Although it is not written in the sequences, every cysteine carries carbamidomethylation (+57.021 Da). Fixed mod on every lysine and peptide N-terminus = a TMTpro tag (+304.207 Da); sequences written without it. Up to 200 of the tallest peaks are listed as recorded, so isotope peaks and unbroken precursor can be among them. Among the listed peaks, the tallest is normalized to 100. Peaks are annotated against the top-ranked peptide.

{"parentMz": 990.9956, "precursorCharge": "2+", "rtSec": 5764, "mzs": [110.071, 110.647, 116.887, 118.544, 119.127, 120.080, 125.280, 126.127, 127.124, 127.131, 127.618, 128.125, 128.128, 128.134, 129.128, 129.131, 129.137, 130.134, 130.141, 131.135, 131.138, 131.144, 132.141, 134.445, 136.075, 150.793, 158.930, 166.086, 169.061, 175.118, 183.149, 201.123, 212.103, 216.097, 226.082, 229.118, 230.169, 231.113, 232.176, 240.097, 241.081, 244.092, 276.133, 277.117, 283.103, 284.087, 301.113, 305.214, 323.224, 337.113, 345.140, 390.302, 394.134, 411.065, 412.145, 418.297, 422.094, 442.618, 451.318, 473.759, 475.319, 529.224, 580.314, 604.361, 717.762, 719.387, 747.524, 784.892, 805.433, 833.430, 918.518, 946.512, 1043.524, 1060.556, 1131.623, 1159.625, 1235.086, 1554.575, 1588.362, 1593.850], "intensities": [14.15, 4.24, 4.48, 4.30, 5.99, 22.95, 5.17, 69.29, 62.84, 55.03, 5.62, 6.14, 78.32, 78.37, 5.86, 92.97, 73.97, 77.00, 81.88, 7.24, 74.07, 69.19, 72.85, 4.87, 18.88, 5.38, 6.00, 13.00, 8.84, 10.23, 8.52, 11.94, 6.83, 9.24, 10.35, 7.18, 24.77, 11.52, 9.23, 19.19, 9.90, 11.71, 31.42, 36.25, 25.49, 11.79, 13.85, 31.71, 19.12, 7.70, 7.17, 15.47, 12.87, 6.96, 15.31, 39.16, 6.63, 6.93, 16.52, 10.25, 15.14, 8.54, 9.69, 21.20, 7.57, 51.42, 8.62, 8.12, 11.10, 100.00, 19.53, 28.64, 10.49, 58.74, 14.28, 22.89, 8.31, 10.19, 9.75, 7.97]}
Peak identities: 166.086: y1 +F; 418.297: b1 +L; 475.319: b2 +G; 604.361: b3 +E; 719.387: b4 +D; 833.430: b5 +N; 946.512: b6 +I; 1060.556: b7 +N; 1159.625: b8 +V; 276.133: y2-H2O; 277.117: y2-NH3; 1043.524: b7-NH3; 390.302: a1; 805.433: a5; 918.518: a6; 1131.623: a8; 201.123: internal-VE-CO; 216.097: internal-NE-CO; 226.082: internal-NE-H2O; 229.118: internal-VE; 244.092: internal-NE; 283.103: internal-EGN-H2O; 301.113: internal-EGN; 120.080: imm F; 305.214: intact tag; 126.127: reporter; 127.124: reporter; 127.131: reporter; 128.125: reporter; 128.128: reporter; 128.134: reporter; 129.128: reporter; 129.131: reporter; 129.137: reporter; 130.134: reporter; 130.141: reporter; 131.135: reporter; 131.138: reporter; 131.144: reporter; 132.141: reporter
Putative peptide: LGEDNINVVEGNEQF (prob. 99%)
Modified residues: only the fixed ones
Molecular formula: C79[13C]7H134N20[15N]2O31
Monoisotopic mass: 1979.9761 Da
Bonds covered: 9 of 14
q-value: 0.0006
Protein: Serine protease 1 (PRSS1, P00760)
Protein's organism: Bos taurus
Neutral mass: 1979.977 Da
Order not shown by the fragments: V9-Q14

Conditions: This sample is of Mus musculus origin. The sample: material: chondrocytes; extract: total protein (unenriched); fraction: 11. The protease used was trypsin. The instrument used was Orbitrap Fusion Lumos.